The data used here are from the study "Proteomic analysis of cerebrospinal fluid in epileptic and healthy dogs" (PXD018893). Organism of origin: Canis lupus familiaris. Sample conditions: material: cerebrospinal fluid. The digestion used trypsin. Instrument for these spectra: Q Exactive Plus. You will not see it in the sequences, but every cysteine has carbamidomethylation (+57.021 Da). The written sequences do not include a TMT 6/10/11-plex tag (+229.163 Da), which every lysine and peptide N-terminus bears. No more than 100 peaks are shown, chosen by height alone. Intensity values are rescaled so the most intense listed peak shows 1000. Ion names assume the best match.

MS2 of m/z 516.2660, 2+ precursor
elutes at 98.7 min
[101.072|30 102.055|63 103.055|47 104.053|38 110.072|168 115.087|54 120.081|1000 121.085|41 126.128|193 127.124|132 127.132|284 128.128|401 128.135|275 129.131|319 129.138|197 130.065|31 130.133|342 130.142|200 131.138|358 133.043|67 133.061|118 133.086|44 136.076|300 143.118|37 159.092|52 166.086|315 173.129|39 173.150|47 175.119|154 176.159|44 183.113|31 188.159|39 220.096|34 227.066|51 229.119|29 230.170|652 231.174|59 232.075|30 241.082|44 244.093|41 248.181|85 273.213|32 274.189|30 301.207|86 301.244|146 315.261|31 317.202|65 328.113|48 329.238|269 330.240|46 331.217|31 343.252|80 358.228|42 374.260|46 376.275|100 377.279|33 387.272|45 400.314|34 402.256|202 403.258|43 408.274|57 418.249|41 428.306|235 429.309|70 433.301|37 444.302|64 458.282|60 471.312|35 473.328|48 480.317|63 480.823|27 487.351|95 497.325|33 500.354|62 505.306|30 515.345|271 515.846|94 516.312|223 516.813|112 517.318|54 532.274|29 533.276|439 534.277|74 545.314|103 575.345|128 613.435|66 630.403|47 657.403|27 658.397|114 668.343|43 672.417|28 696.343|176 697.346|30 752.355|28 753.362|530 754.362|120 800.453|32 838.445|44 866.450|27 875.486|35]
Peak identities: 166.086 [y1], 317.202 [b1], 418.249 [b2], 533.276 [b3], 696.343 [b4], 753.362 [b5], 866.450 [b6], 668.343 [a4], 120.081 [F immonium], 136.076 [Y immonium], 230.170 [tag ion], 126.128 [tag reporter], 127.124 [tag reporter], 127.132 [tag reporter], 128.128 [tag reporter], 128.135 [tag reporter], 129.131 [tag reporter], 129.138 [tag reporter], 130.133 [tag reporter], 130.142 [tag reporter], 131.138 [tag reporter], 121.085 [F immonium+i], 231.174 [tag ion+i], 534.277 [b3+i], 697.346 [b4+i], 754.362 [b5+i]
Putative peptide: STDYGIF (prob. 0.95)
Monoisotopic mass: 1030.5174 Da
Share of listed intensity explained: 56%
Bonds covered: 6 of 6
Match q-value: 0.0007
Specificity: one end was not made by the enzyme
Order not shown by the fragments: none